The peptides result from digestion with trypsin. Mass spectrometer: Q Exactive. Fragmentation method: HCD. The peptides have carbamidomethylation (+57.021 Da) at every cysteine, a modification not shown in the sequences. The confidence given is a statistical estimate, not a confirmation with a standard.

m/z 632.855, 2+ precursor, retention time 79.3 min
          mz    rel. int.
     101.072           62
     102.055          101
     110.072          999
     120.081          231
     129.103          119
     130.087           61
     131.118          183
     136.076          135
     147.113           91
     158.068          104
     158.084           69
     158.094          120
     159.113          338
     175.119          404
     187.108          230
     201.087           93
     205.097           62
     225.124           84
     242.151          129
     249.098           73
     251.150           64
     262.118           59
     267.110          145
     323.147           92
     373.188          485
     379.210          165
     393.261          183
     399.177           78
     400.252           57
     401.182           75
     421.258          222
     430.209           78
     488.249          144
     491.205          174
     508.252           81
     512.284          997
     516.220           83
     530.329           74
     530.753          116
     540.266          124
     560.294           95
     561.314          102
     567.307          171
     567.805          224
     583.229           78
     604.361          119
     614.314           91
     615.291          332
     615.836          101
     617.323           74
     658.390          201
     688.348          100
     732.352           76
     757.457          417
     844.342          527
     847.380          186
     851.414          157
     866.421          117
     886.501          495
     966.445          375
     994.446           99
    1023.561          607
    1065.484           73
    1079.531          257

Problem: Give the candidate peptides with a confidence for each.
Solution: LQHEVQELIR [0.99]

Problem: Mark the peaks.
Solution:
* 175.119 = y1
* 530.329 = y4
* 658.390 = y5
* 757.457 = y6
* 886.501 = y7
* 1023.561 = y8
* 512.284 = y8(2+)
* 242.151 = b2
* 379.210 = b3
* 508.252 = b4
* 158.094 = y1-NH3
* 567.307 = y9-H2O(2+)
* 567.805 = y9-NH3(2+)
* 225.124 = b2-NH3
* 249.098 = internal HE-H2O
* 267.110 = internal HE
* 101.072 = imm(Q)
* 102.055 = imm(E)
* 110.072 = imm(H)
Looks chimeric with: SVIDYQTHFR/2 at m/z 633.32, with b2 187.108, y4 560.294, y6 851.414, y7 966.445, y8 1079.531